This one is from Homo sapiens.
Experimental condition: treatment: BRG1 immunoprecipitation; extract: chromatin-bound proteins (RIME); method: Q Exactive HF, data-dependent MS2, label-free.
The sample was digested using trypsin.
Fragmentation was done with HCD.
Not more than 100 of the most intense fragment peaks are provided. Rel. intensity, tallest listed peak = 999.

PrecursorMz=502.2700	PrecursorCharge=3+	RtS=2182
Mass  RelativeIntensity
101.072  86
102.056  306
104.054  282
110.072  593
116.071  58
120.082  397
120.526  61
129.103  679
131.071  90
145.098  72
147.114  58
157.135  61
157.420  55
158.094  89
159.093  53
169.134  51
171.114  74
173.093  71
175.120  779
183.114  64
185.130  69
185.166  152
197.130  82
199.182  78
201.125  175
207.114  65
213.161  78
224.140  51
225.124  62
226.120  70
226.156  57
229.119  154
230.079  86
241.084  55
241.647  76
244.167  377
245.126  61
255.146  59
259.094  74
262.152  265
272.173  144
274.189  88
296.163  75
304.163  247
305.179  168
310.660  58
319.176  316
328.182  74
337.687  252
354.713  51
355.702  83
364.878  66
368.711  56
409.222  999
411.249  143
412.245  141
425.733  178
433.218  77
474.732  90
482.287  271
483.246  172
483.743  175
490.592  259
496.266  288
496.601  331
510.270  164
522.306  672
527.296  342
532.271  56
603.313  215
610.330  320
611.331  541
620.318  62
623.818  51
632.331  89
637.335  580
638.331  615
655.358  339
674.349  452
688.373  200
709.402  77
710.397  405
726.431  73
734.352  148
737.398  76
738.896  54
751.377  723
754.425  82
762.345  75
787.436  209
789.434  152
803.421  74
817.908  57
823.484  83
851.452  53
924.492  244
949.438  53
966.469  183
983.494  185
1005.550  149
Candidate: QLREQVNDLFSR
Chance of being right: 0.99
Modifications: none; Molecular formula: C64H105N21O21; Calculated mass: 1503.7794 Da; Bonds covered: 9 of 11; Order not shown by the fragments: Q1-L2, R3-E4
Annotation:
101.072 a1
102.056 immonium E
120.082 immonium F
158.094 y1-NH3
175.120 y1
201.125 int. DL-CO
224.140 b2-H2O
225.124 b2-NH3
229.119 int. DL
230.079 int. ND
245.126 y2-NH3
255.146 b4-H2O++
262.152 y2
310.660 y5-NH3++
319.176 b5-H2O++
328.182 b5++
368.711 b6-H2O++
409.222 y3
425.733 y7++
483.246 b8-H2O++
483.743 b8-NH3++
496.266 p-H2O+++
496.601 p-NH3+++
510.270 b4-NH3
522.306 y4
527.296 b4
623.818 y10-NH3++
632.331 y10++
637.335 y5
638.331 b5-NH3
655.358 b5
726.431 a6
734.352 y6-NH3
737.398 b6-NH3
751.377 y6
754.425 b6
966.469 b8-NH3
983.494 b8